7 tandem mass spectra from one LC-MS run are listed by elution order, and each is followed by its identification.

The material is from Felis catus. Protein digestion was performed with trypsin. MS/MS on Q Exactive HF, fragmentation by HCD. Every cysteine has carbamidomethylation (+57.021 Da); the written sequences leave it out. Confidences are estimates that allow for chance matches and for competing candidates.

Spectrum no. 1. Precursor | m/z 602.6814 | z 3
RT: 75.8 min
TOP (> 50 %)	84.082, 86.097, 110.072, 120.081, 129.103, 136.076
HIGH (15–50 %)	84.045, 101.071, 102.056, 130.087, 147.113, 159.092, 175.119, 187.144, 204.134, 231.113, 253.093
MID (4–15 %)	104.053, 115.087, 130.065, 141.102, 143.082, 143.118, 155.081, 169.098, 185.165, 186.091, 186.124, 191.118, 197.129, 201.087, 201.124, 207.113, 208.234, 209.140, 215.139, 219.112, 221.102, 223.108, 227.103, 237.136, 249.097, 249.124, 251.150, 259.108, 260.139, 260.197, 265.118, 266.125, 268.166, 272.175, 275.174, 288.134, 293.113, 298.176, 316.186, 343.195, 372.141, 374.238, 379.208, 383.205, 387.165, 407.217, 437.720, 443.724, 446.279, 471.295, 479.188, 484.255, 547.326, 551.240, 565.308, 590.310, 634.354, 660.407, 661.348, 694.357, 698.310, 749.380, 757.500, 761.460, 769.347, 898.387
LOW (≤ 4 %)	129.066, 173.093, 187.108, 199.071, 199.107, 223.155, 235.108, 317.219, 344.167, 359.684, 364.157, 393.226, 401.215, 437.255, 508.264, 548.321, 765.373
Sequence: VKHDHTLTLTITWLK, probability 99%
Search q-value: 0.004
Assigned peaks:
| m/z | ion |
|---|---|
| 84.082 | immonium K-NH3 |
| 86.097 | immonium L/I |
| 110.072 | immonium H |
| 129.103 | y1-H2O |
| 130.087 | y1-NH3 |
| 147.113 | y1 |
| 159.092 | immonium W |
| 260.197 | y2 |
| 298.176 | int. TLT-H2O |
| 316.186 | int. TLT |
| 359.684 | b6²⁺ |
| 407.217 | b7-H2O²⁺ |
| 446.279 | y3 |
| 547.326 | y4 |
| 565.308 | b10-NH3²⁺ |
| 660.407 | y5 |
| 761.460 | y6 |

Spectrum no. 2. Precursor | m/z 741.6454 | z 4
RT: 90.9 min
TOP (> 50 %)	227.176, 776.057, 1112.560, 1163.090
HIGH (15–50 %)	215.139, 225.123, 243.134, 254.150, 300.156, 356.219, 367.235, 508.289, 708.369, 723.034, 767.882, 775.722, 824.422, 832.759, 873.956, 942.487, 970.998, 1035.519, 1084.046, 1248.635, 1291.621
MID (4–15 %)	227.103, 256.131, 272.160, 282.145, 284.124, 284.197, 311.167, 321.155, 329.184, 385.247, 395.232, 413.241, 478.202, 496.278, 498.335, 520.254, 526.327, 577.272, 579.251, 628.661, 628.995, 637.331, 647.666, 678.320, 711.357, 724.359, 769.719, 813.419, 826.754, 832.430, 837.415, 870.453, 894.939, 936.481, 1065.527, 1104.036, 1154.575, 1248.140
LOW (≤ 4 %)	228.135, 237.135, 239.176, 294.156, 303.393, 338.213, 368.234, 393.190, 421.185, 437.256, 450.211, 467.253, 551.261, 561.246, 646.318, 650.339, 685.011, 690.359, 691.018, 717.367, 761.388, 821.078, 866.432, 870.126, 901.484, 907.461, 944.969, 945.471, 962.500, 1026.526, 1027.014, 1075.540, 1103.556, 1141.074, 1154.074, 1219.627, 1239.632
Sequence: LLELGITGPEGHVLSRPEEVEAEAVYR, probability 99%
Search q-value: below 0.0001
Assigned peaks:
| m/z | ion |
|---|---|
| 215.139 | int. IT |
| 225.123 | int. LE-H2O |
| 227.103 | int. PE |
| 227.176 | b2 |
| 237.135 | int. HV |
| 243.134 | int. LE |
| 254.150 | int. GIT-H2O |
| 256.131 | int. TGP |
| 272.160 | int. GIT |
| 282.145 | int. ELG-H2O |
| 284.124 | int. GPE |
| 284.197 | int. LGI |
| 294.156 | int. GHV |
| 300.156 | int. ELG |
| 321.155 | y2-NH3 |
| 329.184 | int. GITG |
| 338.213 | b3-H2O |
| 356.219 | b3 |
| 385.247 | int. LGIT |
| 413.241 | int. LELG |
| 421.185 | int. PEGH |
| 437.256 | y3 |
| 508.289 | y4 |
| 520.254 | int. PEGHV |
| 526.327 | b5 |
| 628.661 | y16³⁺ |
| 628.995 | y16³⁺ M+1 |
| 637.331 | y5 |
| 646.318 | y11²⁺ |
| 647.666 | y17³⁺ |
| 690.359 | y6-H2O |
| 708.369 | y6 |
| 723.034 | y19³⁺ |
| 724.359 | y12²⁺ |
| 767.882 | y13²⁺ |
| 775.722 | y21³⁺ |
| 776.057 | y21³⁺ M+1 |
| 813.419 | y22³⁺ |
| 824.422 | y14²⁺ |
| 832.430 | y23³⁺ |
| 832.759 | y23³⁺ M+1 |
| 837.415 | y7 |
| 870.126 | y24³⁺ |
| 870.453 | y24³⁺ M+1 |
| 873.956 | y15²⁺ |
| 936.481 | y8 |
| 942.487 | y16²⁺ |
| 970.998 | y17²⁺ |
| 1026.526 | y18-H2O²⁺ |
| 1027.014 | y18-NH3²⁺ |
| 1035.519 | y18²⁺ |
| 1065.527 | y9 |
| 1075.540 | y19-NH3²⁺ |
| 1084.046 | y19²⁺ |
| 1103.556 | y20-H2O²⁺ |
| 1104.036 | y20-NH3²⁺ |
| 1112.560 | y20²⁺ |
| 1154.074 | y21-H2O²⁺ |
| 1154.575 | y21-NH3²⁺ |
| 1163.090 | y21²⁺ |
| 1219.627 | y22²⁺ |
| 1239.632 | y23-NH3²⁺ |
| 1248.140 | y23²⁺ |
| 1248.635 | y23²⁺ M+1 |
| 1291.621 | y11 |

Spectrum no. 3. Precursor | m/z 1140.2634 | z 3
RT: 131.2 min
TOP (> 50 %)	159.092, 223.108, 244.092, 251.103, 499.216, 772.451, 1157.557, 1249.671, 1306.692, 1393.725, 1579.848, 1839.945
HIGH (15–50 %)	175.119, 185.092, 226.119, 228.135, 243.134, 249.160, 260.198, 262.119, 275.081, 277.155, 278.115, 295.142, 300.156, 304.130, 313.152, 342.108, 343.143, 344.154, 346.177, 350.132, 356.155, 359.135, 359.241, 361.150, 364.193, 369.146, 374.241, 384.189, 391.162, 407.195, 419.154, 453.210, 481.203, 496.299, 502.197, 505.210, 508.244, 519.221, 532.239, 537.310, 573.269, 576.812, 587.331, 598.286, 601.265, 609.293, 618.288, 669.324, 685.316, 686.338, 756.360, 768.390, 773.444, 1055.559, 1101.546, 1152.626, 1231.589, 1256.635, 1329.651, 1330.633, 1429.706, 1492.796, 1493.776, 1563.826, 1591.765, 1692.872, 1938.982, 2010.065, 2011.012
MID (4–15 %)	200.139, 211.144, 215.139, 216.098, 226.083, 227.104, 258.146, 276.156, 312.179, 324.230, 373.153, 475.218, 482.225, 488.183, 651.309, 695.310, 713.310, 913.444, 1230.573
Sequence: SYIEGYVPSQADVAVFEAVSGPPPADLYHALR, probability 90%
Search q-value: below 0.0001
Assigned peaks:
| m/z | ion |
|---|---|
| 175.119 | y1 |
| 223.108 | a2 |
| 251.103 | b2 |
| 258.146 | int. AVS |
| 295.142 | int. PSQ-H2O |
| 300.156 | int. IEG |
| 313.152 | int. PSQ |
| 346.177 | b3-H2O |
| 359.241 | y3 |
| 384.189 | int. PSQA |
| 475.218 | b4-H2O |
| 496.299 | y4 |
| 499.216 | int. PSQAD |
| 532.239 | b5-H2O |
| 576.812 | y10²⁺ |
| 598.286 | int. PSQADV |
| 685.316 | a6 |
| 695.310 | b6-H2O |
| 713.310 | b6 |
| 772.451 | y6 |
| 1055.559 | y9 |
| 1152.626 | y10 |
| 1249.671 | y11 |
| 1306.692 | y12 |
| 1393.725 | y13 |
| 1492.796 | y14 |
| 1563.826 | y15 |
| 1692.872 | y16 |
| 1839.945 | y17 |
| 2010.065 | y19 |

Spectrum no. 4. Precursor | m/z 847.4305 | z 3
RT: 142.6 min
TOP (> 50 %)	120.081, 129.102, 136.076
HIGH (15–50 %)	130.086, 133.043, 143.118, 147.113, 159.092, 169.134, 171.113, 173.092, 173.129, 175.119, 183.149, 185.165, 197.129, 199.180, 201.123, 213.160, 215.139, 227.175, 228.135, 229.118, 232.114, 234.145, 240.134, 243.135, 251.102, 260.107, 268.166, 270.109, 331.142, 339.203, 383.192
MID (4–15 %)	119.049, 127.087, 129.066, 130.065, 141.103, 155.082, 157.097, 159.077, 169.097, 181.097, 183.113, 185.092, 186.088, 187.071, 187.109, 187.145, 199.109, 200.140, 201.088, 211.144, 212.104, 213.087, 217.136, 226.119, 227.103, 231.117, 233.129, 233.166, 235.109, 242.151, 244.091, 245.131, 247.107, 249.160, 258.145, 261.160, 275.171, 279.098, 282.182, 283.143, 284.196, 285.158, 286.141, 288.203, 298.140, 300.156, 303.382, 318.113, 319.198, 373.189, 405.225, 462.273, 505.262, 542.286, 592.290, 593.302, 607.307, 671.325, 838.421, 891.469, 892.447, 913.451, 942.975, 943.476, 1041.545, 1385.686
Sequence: GICVLLGISLEDTQKELEHMVR, probability 90%
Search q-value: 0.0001
Assigned peaks:
| m/z | ion |
|---|---|
| 133.043 | immonium C(cam) |
| 143.118 | a2 |
| 171.113 | b2 |
| 175.119 | y1 |
| 331.142 | b3 |
| 405.225 | y3 |
| 542.286 | y4 |
| 671.325 | y5 |
| 913.451 | y7 |
| 942.975 | y16²⁺ |
| 943.476 | y16²⁺ M+1 |
| 1041.545 | y8 |
| 1385.686 | y11 |

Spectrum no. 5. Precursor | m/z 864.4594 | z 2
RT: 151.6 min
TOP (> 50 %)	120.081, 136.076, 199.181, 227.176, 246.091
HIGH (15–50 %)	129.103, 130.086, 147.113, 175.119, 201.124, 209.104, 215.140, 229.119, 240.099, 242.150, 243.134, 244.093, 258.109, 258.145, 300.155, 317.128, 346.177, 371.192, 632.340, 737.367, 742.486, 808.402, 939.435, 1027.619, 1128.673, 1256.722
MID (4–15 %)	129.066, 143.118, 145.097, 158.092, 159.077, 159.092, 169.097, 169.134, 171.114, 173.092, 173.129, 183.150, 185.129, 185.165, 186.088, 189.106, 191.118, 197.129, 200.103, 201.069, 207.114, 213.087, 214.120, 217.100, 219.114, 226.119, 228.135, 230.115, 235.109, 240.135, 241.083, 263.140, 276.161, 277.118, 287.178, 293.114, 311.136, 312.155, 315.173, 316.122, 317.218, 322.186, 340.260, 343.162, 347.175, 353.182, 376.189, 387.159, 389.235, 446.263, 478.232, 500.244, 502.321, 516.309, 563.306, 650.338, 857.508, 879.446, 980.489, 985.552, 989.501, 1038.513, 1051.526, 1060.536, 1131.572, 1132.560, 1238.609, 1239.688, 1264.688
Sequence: LLLEQAADEIWEAVK, probability 99%
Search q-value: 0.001
Assigned peaks:
| m/z | ion |
|---|---|
| 129.103 | y1-H2O |
| 130.086 | y1-NH3 |
| 147.113 | y1 |
| 159.092 | immonium W |
| 199.181 | a2 |
| 227.176 | b2 |
| 317.218 | y3 |
| 340.260 | b3 |
| 446.263 | y4 |
| 632.340 | y5 |
| 989.501 | y8 |
| 1060.536 | y9 |
| 1131.572 | y10 |

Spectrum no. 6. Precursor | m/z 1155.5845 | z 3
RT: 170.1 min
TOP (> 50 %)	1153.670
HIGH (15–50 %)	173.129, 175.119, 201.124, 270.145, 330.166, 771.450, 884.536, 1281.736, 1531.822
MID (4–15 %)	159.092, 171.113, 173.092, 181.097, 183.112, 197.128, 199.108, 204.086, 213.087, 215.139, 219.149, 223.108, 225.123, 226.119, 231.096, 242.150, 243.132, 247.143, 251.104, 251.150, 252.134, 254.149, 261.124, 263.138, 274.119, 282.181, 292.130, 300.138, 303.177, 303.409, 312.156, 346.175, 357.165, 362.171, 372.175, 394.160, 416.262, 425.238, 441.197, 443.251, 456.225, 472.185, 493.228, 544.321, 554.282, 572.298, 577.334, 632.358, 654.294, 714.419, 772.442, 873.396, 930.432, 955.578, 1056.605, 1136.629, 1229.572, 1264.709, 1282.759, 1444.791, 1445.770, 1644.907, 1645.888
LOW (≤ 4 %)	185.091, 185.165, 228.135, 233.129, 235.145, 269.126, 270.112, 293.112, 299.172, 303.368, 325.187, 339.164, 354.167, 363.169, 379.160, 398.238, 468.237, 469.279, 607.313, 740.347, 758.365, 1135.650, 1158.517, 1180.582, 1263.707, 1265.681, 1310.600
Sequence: SIELEWDGPMAVTEYVISYQPTALGGLQLQR, probability 99%
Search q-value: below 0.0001
Assigned peaks:
| m/z | ion |
|---|---|
| 159.092 | immonium W |
| 171.113 | int. AV |
| 173.092 | int. TA |
| 173.129 | a2 |
| 175.119 | y1 |
| 181.097 | int. PT-H2O |
| 183.112 | b2-H2O |
| 199.108 | int. PT |
| 201.124 | b2 |
| 213.087 | int. TE-H2O |
| 215.139 | int. IE-CO |
| 223.108 | int. SY-CO |
| 225.123 | int. IE-H2O |
| 226.119 | int. QP |
| 228.135 | int. LGG |
| 231.096 | int. TE |
| 235.145 | int. YV-CO |
| 242.150 | int. LQ |
| 243.132 | int. IE |
| 251.104 | int. SY |
| 252.134 | int. PTA-H2O |
| 263.138 | int. YV |
| 270.145 | int. PTA |
| 292.130 | int. YQ |
| 293.112 | int. EY |
| 299.172 | int. GLQ |
| 300.138 | int. PMA |
| 303.177 | y2 |
| 312.156 | b3-H2O |
| 330.166 | b3 |
| 354.167 | int. ELE-H2O |
| 372.175 | int. ELE |
| 379.160 | int. SYQ |
| 394.160 | int. TEY |
| 416.262 | y3 |
| 425.238 | b4-H2O |
| 443.251 | b4 |
| 493.228 | int. VTEY |
| 544.321 | y4 |
| 554.282 | b5-H2O |
| 572.298 | b5 |
| 577.334 | y11²⁺ |
| 632.358 | y12-H2O²⁺ |
| 714.419 | y6 |
| 758.365 | b6 |
| 771.450 | y7 |
| 873.396 | b7 |
| 884.536 | y8 |
| 930.432 | b8 |
| 955.578 | y9 |
| 1056.605 | y10 |
| 1135.650 | y11-H2O |
| 1136.629 | y11-NH3 |
| 1153.670 | y11 |
| 1158.517 | b10 |
| 1263.707 | y12-H2O |
| 1264.709 | y12-NH3 |
| 1281.736 | y12 |
| 1310.600 | b12-H2O |
| 1444.791 | y13 |
| 1531.822 | y14 |
| 1644.907 | y15 |

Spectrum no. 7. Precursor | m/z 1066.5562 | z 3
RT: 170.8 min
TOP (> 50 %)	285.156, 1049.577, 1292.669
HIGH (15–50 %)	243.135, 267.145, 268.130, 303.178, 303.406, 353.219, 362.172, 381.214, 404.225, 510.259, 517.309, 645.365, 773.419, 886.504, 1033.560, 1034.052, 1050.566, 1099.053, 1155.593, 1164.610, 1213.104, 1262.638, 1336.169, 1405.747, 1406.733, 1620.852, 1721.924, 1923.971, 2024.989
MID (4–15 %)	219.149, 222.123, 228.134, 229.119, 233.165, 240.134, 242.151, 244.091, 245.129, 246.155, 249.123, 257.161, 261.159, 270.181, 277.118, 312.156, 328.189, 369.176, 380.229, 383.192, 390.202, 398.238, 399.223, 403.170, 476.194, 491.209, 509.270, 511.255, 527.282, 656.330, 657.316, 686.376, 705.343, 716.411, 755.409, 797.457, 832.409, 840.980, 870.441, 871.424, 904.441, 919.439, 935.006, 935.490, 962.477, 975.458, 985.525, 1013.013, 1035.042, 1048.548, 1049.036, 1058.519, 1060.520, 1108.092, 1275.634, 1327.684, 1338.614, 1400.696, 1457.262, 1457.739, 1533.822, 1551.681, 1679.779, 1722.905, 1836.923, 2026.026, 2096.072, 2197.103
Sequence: QGVLEFVDITATSDTSKIQDYLQQLTGAR, probability 99%
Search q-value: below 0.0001
Assigned peaks:
| m/z | ion |
|---|---|
| 229.119 | int. DI |
| 242.151 | int. IQ |
| 243.135 | int. LE |
| 244.091 | int. QD |
| 246.155 | y2 |
| 249.123 | int. EF-CO |
| 257.161 | a3 |
| 267.145 | b3-H2O |
| 268.130 | b3-NH3 |
| 270.181 | int. GVL |
| 277.118 | int. EF |
| 285.156 | b3 |
| 303.178 | y3 |
| 362.172 | int. FVD |
| 380.229 | b4-H2O |
| 381.214 | b4-NH3 |
| 390.202 | int. LEF |
| 398.238 | b4 |
| 399.223 | int. GVLE |
| 404.225 | y4 |
| 491.209 | int. EFVD |
| 509.270 | b5-H2O |
| 510.259 | b5-NH3 |
| 517.309 | y5 |
| 527.282 | b5 |
| 645.365 | y6 |
| 656.330 | b6-H2O |
| 657.316 | b6-NH3 |
| 755.409 | b7-H2O |
| 773.419 | b7 |
| 870.441 | b8-H2O |
| 871.424 | b8-NH3 |
| 886.504 | y8 |
| 962.477 | y17²⁺ |
| 1013.013 | y18²⁺ |
| 1048.548 | y19²⁺ |
| 1049.577 | y9 |
| 1099.053 | y20²⁺ |
| 1155.593 | y21²⁺ |
| 1164.610 | y10 |
| 1213.104 | b22²⁺ |
| 1262.638 | y23²⁺ |
| 1275.634 | y11-NH3 |
| 1292.669 | y11 |
| 1327.684 | y24-NH3²⁺ |
| 1336.169 | y24²⁺ |
| 1400.696 | y25²⁺ |
| 1405.747 | y12 |
| 1457.262 | y26²⁺ |
| 1533.822 | y13 |
| 1620.852 | y14 |
| 1721.924 | y15 |
| 1836.923 | y16 |
| 1923.971 | y17 |
| 2024.989 | y18 |
| 2096.072 | y19 |
| 2197.103 | y20 |